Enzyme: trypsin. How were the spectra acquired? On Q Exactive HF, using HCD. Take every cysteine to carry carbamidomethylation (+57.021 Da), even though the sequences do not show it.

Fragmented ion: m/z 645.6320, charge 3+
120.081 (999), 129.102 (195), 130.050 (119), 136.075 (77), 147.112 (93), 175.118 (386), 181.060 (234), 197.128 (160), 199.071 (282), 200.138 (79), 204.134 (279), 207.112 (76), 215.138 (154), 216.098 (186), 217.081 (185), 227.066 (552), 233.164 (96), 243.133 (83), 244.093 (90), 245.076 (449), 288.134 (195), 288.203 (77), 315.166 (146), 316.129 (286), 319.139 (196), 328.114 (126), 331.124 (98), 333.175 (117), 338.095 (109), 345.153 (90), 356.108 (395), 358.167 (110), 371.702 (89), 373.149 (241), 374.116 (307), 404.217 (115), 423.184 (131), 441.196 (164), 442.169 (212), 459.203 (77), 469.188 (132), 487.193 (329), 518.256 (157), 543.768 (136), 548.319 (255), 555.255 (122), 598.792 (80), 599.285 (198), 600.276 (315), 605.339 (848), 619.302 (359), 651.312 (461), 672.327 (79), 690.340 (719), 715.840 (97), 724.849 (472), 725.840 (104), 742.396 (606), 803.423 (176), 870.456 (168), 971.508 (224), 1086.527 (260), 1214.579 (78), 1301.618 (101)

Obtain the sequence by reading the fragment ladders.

The precursor sits at m/z 645.6320 with charge 3+, so the neutral mass is 1933.874 Da.

y ladder, read from the C-terminal end, beginning with water plus a proton (19.018):
y1 175.118: +156.100 = R
y2 288.203: +113.085 = L/I
y4 548.319: +260.116 = possibly L/I + M(+15.99), or P + Y (order not shown)
y5 605.339: +57.020 = G
y6 742.396: +137.057 = H
y7 870.456: +128.060 = Q
y8 971.508: +101.052 = T
y9 1086.527: +115.019 = D
y10 1214.579: +128.052 = Q
y11 1301.618: +87.039 = S
From the last y ion to the intact peptide (MH+): 633.26 = a gap of unknown composition

In the b series, reading runs from the N-terminus and begins at a proton (1.007):
b2 245.076: +244.069 = possibly D + E, or M(+15.99) + P (order not shown)
b3 374.116: +129.040 = E

From b 374.116, y 1301.618 and the neutral mass: 260.15 = possibly F + L/I (order not shown)

Together the steps give [244.069 Da]E[260.15 Da]SQDTQHG[260.116 Da]LR, with each open stretch written as its mass. Leu and Ile weigh the same, so both are written L.

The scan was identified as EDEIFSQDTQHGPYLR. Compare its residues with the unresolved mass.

ED accounts for the 244.069 gap (calc. 244.070).
IF accounts for the 260.15 gap (calc. 260.152).
PY accounts for the 260.116 gap (calc. 260.116).
The whole peptide comes to 1933.881 Da, against 1933.874 measured.

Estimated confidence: firm
Fragment ions: {"120.08": "imm F", "136.08": "imm Y", "175.12": "y1", "215.14": "internal-EI-CO", "216.10": "internal-SQ", "217.08": "a2", "227.07": "b2-H2O", "243.13": "internal-EI", "244.09": "internal-QD", "245.08": "b2", "288.20": "y2", "331.12": "internal-SQD", "356.11": "b3-H2O", "371.70": "y6^2+", "374.12": "b3", "469.19": "b4-H2O", "543.77": "y9^2+", "548.32": "y4", "598.79": "y10-H2O^2+", "599.29": "y10-NH3^2+", "605.34": "y5", "651.31": "y11^2+", "715.84": "y12-H2O^2+", "724.85": "y12^2+", "742.40": "y6", "870.46": "y7", "971.51": "y8", "1086.53": "y9", "1214.58": "y10", "1301.62": "y11"}